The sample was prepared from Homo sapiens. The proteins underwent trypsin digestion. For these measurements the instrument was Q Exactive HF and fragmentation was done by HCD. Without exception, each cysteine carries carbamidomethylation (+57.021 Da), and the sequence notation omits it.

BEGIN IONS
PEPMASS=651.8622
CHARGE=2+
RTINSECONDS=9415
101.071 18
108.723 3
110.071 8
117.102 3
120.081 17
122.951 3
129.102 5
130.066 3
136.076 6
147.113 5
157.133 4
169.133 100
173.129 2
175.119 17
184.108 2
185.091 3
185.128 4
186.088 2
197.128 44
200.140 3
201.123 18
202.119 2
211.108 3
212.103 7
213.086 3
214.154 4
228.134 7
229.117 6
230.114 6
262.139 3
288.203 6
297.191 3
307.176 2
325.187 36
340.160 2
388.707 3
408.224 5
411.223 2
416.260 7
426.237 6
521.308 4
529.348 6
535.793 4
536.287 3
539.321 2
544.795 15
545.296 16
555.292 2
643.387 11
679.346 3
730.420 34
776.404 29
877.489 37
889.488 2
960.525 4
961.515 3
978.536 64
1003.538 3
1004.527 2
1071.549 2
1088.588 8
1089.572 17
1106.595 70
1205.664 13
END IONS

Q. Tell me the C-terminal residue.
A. Arginine (R).

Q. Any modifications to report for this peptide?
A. Nope.

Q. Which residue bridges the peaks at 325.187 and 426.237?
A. With a residue mass of 101.048, threonine (T) matches the gap of 101.050.

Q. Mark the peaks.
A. 175.119 y1 +R, 288.203 y2 +I, 416.260 y3 +Q, 529.348 y4 +L, 643.387 y5 +N, 730.420 y6 +S, 877.489 y7 +F, 978.536 y8 +T, 1106.595 y9 +Q, 1205.664 y10 +V, 197.128 b2 +PV, 325.187 b3 +Q, 426.237 b4 +T, 960.525 y8-H2O, 961.515 y8-NH3, 1088.588 y9-H2O, 1089.572 y9-NH3, 544.795 y9-H2O++, 307.176 b3-H2O, 408.224 b4-H2O, 555.292 b5-H2O, 169.133 a2, 297.191 a3, 200.140 int. VQ-CO, 202.119 int. QT-CO, 212.103 int. QT-H2O, 228.134 int. VQ, 230.114 int. QT, 101.071 Q immonium, 120.081 F immonium, 545.296 y9-H2O++ 13C

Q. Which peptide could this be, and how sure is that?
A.
1. PVQTFSNLQIR - near certain, 99%

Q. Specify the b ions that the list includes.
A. b2, b3 and b4.

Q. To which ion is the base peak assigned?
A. m/z 169.133 is a2: the first 2 residues (PV), charge 1+, minus CO.

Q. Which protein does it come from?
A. Glial fibrillary acidic protein (GFAP, P14136), residues 380 to 390.